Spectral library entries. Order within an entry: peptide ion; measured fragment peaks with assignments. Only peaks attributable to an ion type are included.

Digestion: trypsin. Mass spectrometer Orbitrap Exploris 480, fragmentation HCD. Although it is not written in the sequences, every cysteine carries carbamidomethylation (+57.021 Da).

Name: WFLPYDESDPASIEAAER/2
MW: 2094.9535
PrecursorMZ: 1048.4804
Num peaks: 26
120.08 30 imm(F)
136.08 26 imm(Y)
159.09 11 imm(W)
169.10 7 int. PA
175.12 22 y1
233.13 17 int. PY-CO
261.12 11 int. PY
306.16 73 a2
334.15 80 b2
376.15 16 int. PYD
446.24 16 y4
489.23 8 int. LPYD
505.19 13 int. PYDE
575.28 9 y5
707.25 24 int. PYDESD
775.39 10 y7
825.37 39 y15++
881.91 16 y16++
943.48 100 y9
1058.51 13 y10
1145.55 26 y11
1274.58 21 y12
1389.61 23 y13
1552.68 16 y14
1649.73 90 y15
1762.80 12 y16
Confidence: confident, 99%

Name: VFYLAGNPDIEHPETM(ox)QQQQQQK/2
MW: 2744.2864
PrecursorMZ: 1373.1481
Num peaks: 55
136.08 12 imm(Y)
219.15 9 a2
247.14 29 b2
257.12 5 int. QQ
258.14 7 y2-NH3
275.17 7 y2
277.15 6 int. YL
385.22 9 y3-H2O
386.20 8 y3-NH3
403.23 11 y3
410.21 49 b3
424.22 7 int. FYL
495.26 10 int. FYLA
495.30 6 a4
514.26 7 y4-NH3
523.29 15 b4
531.29 17 y4
566.33 8 a5
592.27 10 int. PDIEH
594.33 11 b5
642.32 6 y5-NH3
651.35 10 b6
659.35 14 y5
748.37 24 b7-NH3
765.39 20 b7
787.41 7 y6
915.46 8 y7
958.96 17 y16-CH4SO++
990.95 29 y16++
1015.98 6 y17-CH4SO++
1044.49 10 y18-CH4SO++
1047.98 11 y17++
1076.49 20 y18++
1080.00 7 y19-CH4SO++
1090.56 5 b10
1112.01 9 y19++
1163.54 11 y9
1168.55 11 y20++
1250.08 8 y21++
1250.58 14 y21++ isotope
1325.64 44 y11-CH4SO
1328.66 11 a12
1341.15 100 prec-CH4SO++
1356.66 38 b12
1364.64 33 prec-NH3++
1389.64 63 y11
1462.70 11 y12-CH4SO
1526.70 19 y12
1591.74 5 y13-CH4SO
1655.74 12 y13
1768.83 6 y14
1769.83 7 y14 isotope
1916.90 14 y16-CH4SO
1980.90 20 y16
2087.96 7 y18-CH4SO
Confidence: confident, 99%